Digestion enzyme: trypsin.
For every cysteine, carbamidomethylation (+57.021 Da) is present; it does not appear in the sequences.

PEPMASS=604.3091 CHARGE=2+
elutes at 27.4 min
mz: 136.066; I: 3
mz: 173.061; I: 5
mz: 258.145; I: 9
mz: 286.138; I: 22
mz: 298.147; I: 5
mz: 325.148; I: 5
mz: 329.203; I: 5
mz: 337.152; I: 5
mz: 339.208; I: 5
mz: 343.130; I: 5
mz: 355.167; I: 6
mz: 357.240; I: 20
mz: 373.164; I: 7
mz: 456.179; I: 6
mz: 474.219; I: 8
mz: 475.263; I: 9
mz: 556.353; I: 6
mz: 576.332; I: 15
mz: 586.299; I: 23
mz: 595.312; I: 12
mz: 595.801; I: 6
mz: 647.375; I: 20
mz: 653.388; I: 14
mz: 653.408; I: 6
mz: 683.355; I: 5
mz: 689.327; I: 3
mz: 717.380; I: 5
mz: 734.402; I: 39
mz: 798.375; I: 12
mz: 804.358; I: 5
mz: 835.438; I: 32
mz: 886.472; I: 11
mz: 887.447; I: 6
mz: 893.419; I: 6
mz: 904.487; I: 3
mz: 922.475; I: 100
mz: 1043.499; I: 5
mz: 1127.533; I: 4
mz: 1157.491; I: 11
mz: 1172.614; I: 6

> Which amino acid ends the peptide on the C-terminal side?
Lysine (K)

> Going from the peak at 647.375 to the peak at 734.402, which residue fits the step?
The difference is 87.027, which corresponds to serine (S), residue mass 87.032.

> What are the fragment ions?
576.332 is y5, 647.375 is y6 +A, 734.402 is y7 +S, 835.438 is y8 +T, 922.475 is y9 +S, 173.061 is b2 +DG, 286.138 is b3 +L, 373.164 is b4 +S, 474.219 is b5 +T, 717.380 is y7-NH3, 904.487 is y9-H2O, 355.167 is b4-H2O, 1043.499 is b11-H2O, 258.145 is a3, 595.312 is prec-H2O^2, 595.801 is prec-NH3^2

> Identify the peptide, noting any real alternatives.
  DGLSTSATTNLK: 0.99

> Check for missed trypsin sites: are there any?
It has none.

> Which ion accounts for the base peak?
m/z 922.475 is labelled y9, which refers to the last 9 residues (STSATTNLK), charge 1+.

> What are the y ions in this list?
y5, y6, y7, y8 and y9.

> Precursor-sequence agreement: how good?
The m/z should be 604.3119 in theory, so the error is -4.6 ppm.